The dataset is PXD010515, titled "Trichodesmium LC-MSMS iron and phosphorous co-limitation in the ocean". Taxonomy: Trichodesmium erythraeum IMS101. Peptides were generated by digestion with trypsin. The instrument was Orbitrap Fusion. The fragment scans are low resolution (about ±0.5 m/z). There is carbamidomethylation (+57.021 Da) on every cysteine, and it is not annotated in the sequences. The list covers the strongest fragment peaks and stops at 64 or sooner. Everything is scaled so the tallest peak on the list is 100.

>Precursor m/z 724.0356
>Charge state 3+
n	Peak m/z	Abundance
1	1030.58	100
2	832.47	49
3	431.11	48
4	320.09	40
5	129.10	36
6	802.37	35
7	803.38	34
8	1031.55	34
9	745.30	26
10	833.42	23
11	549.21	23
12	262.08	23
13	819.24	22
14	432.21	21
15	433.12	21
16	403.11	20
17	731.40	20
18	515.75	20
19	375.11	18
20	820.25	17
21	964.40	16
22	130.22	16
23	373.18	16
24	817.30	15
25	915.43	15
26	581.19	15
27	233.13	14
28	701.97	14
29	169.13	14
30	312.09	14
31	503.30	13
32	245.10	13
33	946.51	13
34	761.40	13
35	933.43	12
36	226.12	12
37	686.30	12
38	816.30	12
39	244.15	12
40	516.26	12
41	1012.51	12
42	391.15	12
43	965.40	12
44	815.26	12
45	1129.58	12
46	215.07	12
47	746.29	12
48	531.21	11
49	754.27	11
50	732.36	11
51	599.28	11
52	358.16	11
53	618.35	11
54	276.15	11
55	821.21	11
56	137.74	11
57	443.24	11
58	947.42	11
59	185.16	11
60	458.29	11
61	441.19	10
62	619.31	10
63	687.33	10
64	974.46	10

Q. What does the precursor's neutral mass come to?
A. That works out to 2169.085 Da: (m/z − 1.00728) × 3.

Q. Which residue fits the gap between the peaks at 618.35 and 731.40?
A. Between the peaks lies a gap of 113.05, matching leucine or isoleucine (L/I), for which the residue mass is 113.08.

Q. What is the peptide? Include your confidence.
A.
  FKLDEESDFNLTLDKLDK (probable)

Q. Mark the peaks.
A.
- 832.47: y7
- 129.10: y1-H2O
- 745.30: b6-NH3
- 833.42: y7 13C
- 262.08: y2
- 731.40: y6
- 375.11: y3
- 964.40: b8
- 503.30: y4
- 245.10: y2-NH3
- 244.15: y2-H2O
- 1012.51: b17^2 or y17^2
- 965.40: b8 13C
- 746.29: b6-NH3 13C
- 732.36: y6 13C
- 358.16: y3-NH3
- 618.35: y5
- 276.15: b2

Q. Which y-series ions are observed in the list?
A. y2, y3, y4, y5, y6 and y7.

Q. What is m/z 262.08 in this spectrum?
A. The ion y2 accounts for m/z 262.08: the last 2 residues (DK), charge 1+.